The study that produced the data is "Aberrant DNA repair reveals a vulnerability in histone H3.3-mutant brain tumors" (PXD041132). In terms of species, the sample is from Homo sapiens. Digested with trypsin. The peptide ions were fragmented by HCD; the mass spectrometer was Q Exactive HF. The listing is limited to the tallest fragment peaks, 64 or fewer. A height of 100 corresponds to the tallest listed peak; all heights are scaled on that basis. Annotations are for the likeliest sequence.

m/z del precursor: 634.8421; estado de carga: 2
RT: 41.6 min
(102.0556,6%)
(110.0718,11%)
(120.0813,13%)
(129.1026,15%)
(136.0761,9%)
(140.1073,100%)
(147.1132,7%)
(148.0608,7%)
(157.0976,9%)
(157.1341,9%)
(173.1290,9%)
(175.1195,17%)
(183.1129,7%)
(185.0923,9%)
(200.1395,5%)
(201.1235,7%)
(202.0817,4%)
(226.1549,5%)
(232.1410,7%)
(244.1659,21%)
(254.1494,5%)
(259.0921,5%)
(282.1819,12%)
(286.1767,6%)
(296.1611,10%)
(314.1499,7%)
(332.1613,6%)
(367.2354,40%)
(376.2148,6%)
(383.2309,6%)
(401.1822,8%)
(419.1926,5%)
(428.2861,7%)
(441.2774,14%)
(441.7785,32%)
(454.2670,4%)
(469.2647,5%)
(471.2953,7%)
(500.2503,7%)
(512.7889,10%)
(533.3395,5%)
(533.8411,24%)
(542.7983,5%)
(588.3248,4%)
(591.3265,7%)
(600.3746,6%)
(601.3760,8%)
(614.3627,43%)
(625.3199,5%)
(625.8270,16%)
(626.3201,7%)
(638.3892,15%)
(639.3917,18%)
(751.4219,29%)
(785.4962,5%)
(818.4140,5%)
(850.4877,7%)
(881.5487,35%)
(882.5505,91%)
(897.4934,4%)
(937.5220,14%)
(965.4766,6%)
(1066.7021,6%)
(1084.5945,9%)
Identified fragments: y1 +R (175.1195), y2 +G (232.1410), y5 +PK[+56.0262]T (614.3627), y6 +H (751.4219), y6^2+ (376.2148), y7 +V (850.4877), y8 +S (937.5220), y8^2+ (469.2647), y9 +F (1084.5945), y9^2+ (542.7983), y10^2+ +P (591.3265), b2 +SP (185.0923), b3 +F (332.1613), b4 +S (419.1926), b3-H2O (314.1499), b4-H2O (401.1822), b5-H2O (500.2503), a2 (157.0976), PK[+56.0262]T internal (383.2309), Imm-H (110.0718), Imm-F (120.0813)
Match: SPFSVHPK[+56.0262]TGR (prob. 85%)
Modified residues: propionylation on K8; Elemental formula: C57H89N17O16; Backbone bonds with an ion: 8 of 10; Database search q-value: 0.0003; From protein: DNA primase small subunit (PRIM1, P49642); Organism: Homo sapiens